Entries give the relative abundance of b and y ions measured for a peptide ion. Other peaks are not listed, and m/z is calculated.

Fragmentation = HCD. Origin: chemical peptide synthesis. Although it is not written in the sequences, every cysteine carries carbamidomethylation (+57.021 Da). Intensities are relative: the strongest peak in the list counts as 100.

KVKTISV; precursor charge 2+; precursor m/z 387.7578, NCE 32
{118.086, 56} (y1)
{205.118, 100} (y2)
{228.171, 22} (b2)
{318.202, 2} (y3)
{329.218, 15} (b6^2)
{356.266, 9} (b3)
{419.250, 3} (y4)
{457.313, 7} (b4)
{547.345, 34} (y5)
{570.397, 12} (b5)
{646.413, 25} (y6)
{657.429, 14} (b6)

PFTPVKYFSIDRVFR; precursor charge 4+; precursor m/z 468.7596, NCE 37
{175.119, 21} (y1)
{245.128, 7} (b2)
{289.182, 36} (y4^2)
{298.171, 1} (y7^3)
{322.187, 5} (y2)
{346.176, 15} (b3)
{346.696, 3} (y5^2)
{403.238, 9} (y6^2)
{421.256, 8} (y3)
{446.754, 57} (y7^2)
{520.288, 87} (y8^2)
{542.297, 3} (b5)
{577.357, 3} (y4)
{601.819, 100} (y9^2)
{670.392, 26} (b6)
{692.384, 1} (y5)
{805.468, 1} (y6)
{833.456, 7} (b7)
{892.500, 2} (y7)
{980.524, 1} (b8)

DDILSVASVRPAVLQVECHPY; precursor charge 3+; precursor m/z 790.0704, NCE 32
{231.061, 35} (b2)
{279.134, 73} (y2)
{344.145, 93} (b3)
{416.193, 13} (y3)
{457.229, 16} (b4)
{544.261, 6} (b5)
{576.224, 10} (y4)
{705.266, 10} (y5)
{734.872, 8} (y12^2)
{784.406, 8} (y13^2)
{804.334, 7} (y6)
{827.922, 30} (y14^2)
{863.441, 80} (y15^2)
{912.975, 37} (y16^2)
{932.393, 6} (y7)
{956.491, 100} (y17^2)
{1013.033, 47} (y18^2)
{1069.575, 6} (y19^2)
{1312.635, 10} (y11)
{1323.727, 4} (b13)

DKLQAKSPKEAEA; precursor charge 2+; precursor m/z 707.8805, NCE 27
{244.129, 13} (b2)
{290.135, 3} (y3)
{357.213, 10} (b3)
{419.177, 3} (y4)
{485.272, 11} (b4)
{498.795, 5} (b9^2)
{529.777, 2} (y10^2)
{547.272, 3} (y5)
{556.309, 11} (b5)
{563.317, 20} (b10^2)
{586.320, 21} (y11^2)
{598.835, 38} (b11^2)
{644.325, 14} (y6)
{650.367, 22} (y12^2)
{663.357, 100} (b12^2)
{684.404, 15} (b6)
{731.357, 19} (y7)
{771.436, 9} (b7)
{859.452, 16} (y8)
{930.489, 18} (y9)
{996.584, 7} (b9)
{1058.548, 14} (y10)
{1125.626, 3} (b10)
{1171.632, 9} (y11)
{1196.663, 3} (b11)

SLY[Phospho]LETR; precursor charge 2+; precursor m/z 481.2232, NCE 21
{175.119, 3} (y1)
{201.123, 35} (b2)
{276.167, 12} (y2)
{405.209, 9} (y3)
{437.707, 16} (y6^2)
{444.153, 16} (b3)
{518.293, 20} (y4)
{557.237, 4} (b4)
{761.323, 100} (y5)

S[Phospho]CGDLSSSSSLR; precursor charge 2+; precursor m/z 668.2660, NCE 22
{175.119, 8} (y1)
{328.036, 12} (b2)
{375.235, 8} (y3)
{385.058, 4} (b3)
{462.267, 9} (y4)
{500.085, 21} (b4)
{549.299, 16} (y5)
{584.767, 5} (y11^2)
{613.169, 6} (b5)
{636.331, 49} (y6)
{723.363, 100} (y7)
{836.447, 37} (y8)
{951.474, 30} (y9)
{1008.496, 36} (y10)

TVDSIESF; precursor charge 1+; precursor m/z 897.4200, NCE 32
{166.086, 18} (y1)
{201.123, 100} (b2)
{253.118, 13} (y2)
{316.150, 64} (b3)
{382.161, 8} (y3)
{403.182, 73} (b4)
{516.266, 7} (b5)
{582.277, 3} (y5)
{645.309, 3} (b6)

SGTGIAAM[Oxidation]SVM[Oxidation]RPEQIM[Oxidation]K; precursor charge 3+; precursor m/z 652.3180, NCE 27
{145.061, 3} (b2)
{147.113, 2} (y1)
{246.108, 7} (b3)
{294.148, 3} (y2)
{303.130, 9} (b4)
{416.214, 8} (b5)
{459.247, 3} (y7^2)
{487.251, 3} (b6)
{532.765, 1} (y8^2)
{582.299, 1} (y9^2)
{625.815, 5} (y10^2)
{646.310, 34} (b13^2)
{699.333, 12} (y11^2)
{734.852, 34} (y12^2)
{761.386, 3} (y6)
{770.370, 100} (y13^2)
{826.912, 14} (y14^2)
{855.423, 30} (y15^2)
{905.947, 3} (y16^2)

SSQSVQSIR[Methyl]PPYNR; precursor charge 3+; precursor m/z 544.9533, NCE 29
{175.071, 7} (b2)
{303.130, 2} (b3)
{390.162, 2} (b4)
{408.727, 3} (y6^2)
{465.269, 4} (y7^2)
{508.785, 18} (y8^2)
{572.815, 40} (y9^2)
{622.349, 30} (y10^2)
{646.331, 8} (y5)
{665.865, 100} (y11^2)
{729.894, 42} (y12^2)
{773.410, 2} (y13^2)

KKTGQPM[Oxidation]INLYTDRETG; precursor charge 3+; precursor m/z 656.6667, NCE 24
{129.102, 17} (b2^2)
{177.087, 9} (y2)
{257.197, 5} (b2)
{339.656, 2} (y6^2)
{358.245, 3} (b3)
{394.210, 22} (b7^2)
{421.188, 12} (y7^2)
{450.752, 35} (b8^2)
{462.231, 5} (y4)
{477.730, 5} (y8^2)
{507.774, 67} (b9^2)
{534.751, 5} (y9^2)
{543.325, 34} (b5)
{564.316, 100} (b10^2)
{577.258, 17} (y5)
{591.293, 3} (y10^2)
{645.847, 61} (b11^2)
{678.305, 94} (y6)
{696.371, 10} (b12^2)
{713.338, 59} (y12^2)
{753.885, 5} (b13^2)
{787.413, 9} (b7)
{831.935, 2} (b14^2)
{841.369, 100} (y7)
{856.401, 6} (y15^2)
{896.457, 10} (b15^2)
{900.497, 8} (b8)
{920.449, 10} (y16^2)
{954.453, 32} (y8)
{1014.540, 6} (b9)
{1068.496, 31} (y9)
{1127.624, 5} (b10)
{1181.580, 7} (y10)

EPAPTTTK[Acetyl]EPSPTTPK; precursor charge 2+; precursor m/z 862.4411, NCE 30
{147.113, 7} (y1)
{227.103, 8} (b2)
{244.166, 72} (y2)
{298.140, 6} (b3)
{345.213, 14} (y3)
{446.261, 1} (y4)
{496.240, 2} (b5)
{543.314, 36} (y5)
{614.825, 2} (y11^2)
{630.346, 5} (y6)
{665.348, 5} (y12^2)
{713.875, 59} (y13^2)
{727.398, 100} (y7)
{749.393, 10} (y14^2)
{797.920, 6} (y15^2)
{856.441, 34} (y8)
{868.441, 2} (b8)
{997.484, 4} (b9)
{1026.547, 40} (y9)
{1127.594, 40} (y10)
{1181.568, 2} (b11)
{1228.642, 30} (y11)
{1329.690, 12} (y12)
{1426.742, 24} (y13)
{1497.780, 5} (y14)